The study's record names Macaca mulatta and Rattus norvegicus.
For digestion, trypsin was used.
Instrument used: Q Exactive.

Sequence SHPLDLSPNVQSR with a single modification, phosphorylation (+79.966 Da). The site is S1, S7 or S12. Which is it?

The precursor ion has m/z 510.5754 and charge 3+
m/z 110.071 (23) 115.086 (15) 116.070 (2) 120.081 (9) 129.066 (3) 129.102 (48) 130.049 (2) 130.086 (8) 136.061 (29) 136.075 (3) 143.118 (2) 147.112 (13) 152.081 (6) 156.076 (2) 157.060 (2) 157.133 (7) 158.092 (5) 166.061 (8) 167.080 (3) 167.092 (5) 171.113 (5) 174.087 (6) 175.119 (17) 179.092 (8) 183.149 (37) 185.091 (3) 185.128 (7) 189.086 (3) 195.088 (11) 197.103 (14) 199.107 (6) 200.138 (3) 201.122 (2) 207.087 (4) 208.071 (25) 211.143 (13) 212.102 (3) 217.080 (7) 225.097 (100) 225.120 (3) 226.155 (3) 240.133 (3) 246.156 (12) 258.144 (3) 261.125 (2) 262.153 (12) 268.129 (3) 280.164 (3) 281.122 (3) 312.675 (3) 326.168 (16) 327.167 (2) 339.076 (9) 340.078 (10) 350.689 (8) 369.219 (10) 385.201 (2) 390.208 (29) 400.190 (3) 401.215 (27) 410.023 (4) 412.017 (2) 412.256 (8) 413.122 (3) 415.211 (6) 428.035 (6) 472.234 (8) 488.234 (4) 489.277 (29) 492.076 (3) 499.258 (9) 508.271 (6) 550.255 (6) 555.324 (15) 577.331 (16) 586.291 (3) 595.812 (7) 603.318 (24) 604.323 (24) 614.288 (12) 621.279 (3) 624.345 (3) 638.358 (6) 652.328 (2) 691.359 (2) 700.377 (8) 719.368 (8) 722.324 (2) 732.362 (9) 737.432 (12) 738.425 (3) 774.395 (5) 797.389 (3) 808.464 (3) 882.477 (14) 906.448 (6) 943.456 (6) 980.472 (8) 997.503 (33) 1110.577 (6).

Putting the modification on S7 matches y3+ at 390.208, y4+ at 489.277 and y5+ at 603.318; putting it on S12 does not. Take b2+ at 225.097 and b5+ at 550.255: this evidence fits S7 and not S1. The site turns out to be S7: SHPLDLS[Phospho]PNVQSR.

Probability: 0.99
Assigned peaks: imm. H = 110.071, y1-NH3+ = 158.092, y1+ = 175.119, internal-PL-CO = 183.149, a2+ = 197.103, b2-H2O+ = 207.087, internal-PL = 211.143, internal-PN = 212.102, b2+ = 225.097, y2+ = 262.153, internal-PLD = 326.168, y6++ = 350.689, y7-H3PO4++ = 385.201, y3+ = 390.208, b8-H3PO4++ = 415.211, b9-H3PO4++ = 472.234, y4+ = 489.277, y9-H3PO4++ = 499.258, b5+ = 550.255, y5-NH3+ = 586.291, y5+ = 603.318, y11-H3PO4++ = 604.323, y6+ = 700.377, b7-H3PO4+ = 732.362, y8-H3PO4+ = 882.477, b9-H3PO4+ = 943.456, y9-H3PO4+ = 997.503, y10-H3PO4+ = 1110.577